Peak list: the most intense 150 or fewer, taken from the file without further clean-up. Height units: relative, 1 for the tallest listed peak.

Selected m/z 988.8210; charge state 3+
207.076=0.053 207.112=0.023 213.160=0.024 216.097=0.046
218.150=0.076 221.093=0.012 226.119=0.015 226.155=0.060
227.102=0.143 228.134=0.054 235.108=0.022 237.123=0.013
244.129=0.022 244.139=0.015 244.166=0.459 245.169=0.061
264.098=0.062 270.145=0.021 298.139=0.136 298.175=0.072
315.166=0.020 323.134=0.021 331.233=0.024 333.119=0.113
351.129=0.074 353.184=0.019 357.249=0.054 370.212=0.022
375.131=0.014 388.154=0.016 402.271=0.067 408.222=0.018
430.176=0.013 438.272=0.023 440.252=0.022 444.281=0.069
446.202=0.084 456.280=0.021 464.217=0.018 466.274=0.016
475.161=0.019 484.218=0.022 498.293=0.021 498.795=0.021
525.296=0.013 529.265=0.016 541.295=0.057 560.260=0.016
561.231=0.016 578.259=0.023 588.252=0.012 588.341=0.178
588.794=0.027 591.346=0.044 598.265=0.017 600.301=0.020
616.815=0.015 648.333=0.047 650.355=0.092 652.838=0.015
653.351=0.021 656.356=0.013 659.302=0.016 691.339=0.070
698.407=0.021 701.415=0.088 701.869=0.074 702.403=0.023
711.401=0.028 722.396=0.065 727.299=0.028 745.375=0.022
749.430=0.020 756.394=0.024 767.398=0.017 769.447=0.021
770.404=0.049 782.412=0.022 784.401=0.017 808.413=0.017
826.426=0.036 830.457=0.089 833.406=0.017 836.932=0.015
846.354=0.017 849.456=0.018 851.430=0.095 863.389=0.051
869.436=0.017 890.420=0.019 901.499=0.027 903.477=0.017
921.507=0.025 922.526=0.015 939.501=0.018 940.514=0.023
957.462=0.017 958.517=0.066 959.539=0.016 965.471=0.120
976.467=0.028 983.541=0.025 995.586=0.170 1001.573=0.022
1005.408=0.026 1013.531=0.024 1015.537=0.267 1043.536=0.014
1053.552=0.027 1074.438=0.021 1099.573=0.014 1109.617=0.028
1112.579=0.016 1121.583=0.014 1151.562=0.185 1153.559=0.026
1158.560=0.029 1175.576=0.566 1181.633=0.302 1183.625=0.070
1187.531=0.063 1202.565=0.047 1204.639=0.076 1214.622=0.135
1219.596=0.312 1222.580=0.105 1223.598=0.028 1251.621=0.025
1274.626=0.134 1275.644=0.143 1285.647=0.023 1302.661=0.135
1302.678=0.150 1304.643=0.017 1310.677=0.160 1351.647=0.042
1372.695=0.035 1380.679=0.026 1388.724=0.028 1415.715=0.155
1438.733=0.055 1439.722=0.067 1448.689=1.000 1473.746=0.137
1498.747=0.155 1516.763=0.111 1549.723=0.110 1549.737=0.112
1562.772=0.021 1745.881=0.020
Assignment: [+43.0058]-YGSLNLDGLKDPVTPEAWNEMFSIPK
Conf.: 90%
Could also be: nothing close
Mods: carbamylation on the N-terminus
Molecular formula: C134H202N32O42S
Calculated monoisotopic mass: 2963.4375 Da
Precursor error: +1.2 ppm
Explained intensity: 46%
Backbone bonds with an ion: 21 of 25
Organism: Nematostella vectensis
Matched peaks:
* 207.08 = b1
* 207.11 = internal-FS-CO
* 226.16 = y2-H2O
* 227.10 = internal-PE
* 228.13 = internal-LN
* 235.11 = internal-FS
* 244.13 = internal-KD
* 244.17 = y2
* 245.17 = y2 M+1
* 264.10 = b2
* 298.14 = internal-PEA
* 298.18 = internal-PVT
* 315.17 = internal-SLN
* 323.13 = a3
* 333.12 = b3-H2O
* 351.13 = b3
* 353.18 = y6-NH3++
* 357.25 = y3
* 375.13 = internal-NEM
* 440.25 = internal-KDPV
* 444.28 = y4
* 446.20 = b4-H2O
* 464.22 = b4
* 484.22 = internal-PEAW
* 561.23 = b5-NH3
* 578.26 = b5
* 591.35 = y5
* 598.27 = internal-PEAWN
* 691.34 = b6
* 722.40 = y6
* 727.30 = internal-PEAWNE
* 846.35 = b8-NH3
* 851.43 = y7
* 863.39 = b8
* 965.47 = y8
* 976.47 = b9
* 1151.56 = y9
* 1202.57 = b11-NH3
* 1219.60 = b11
* 1222.58 = y10
* 1351.65 = y11
* 1415.72 = b13
* 1448.69 = y12
* 1498.75 = b14-H2O
* 1516.76 = b14
* 1549.74 = y13

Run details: The sample is from Nematostella vectensis. Protease for the digest: trypsin. What were the spectra measured on? Q Exactive. Note that fragments of known charge are reported as if singly charged.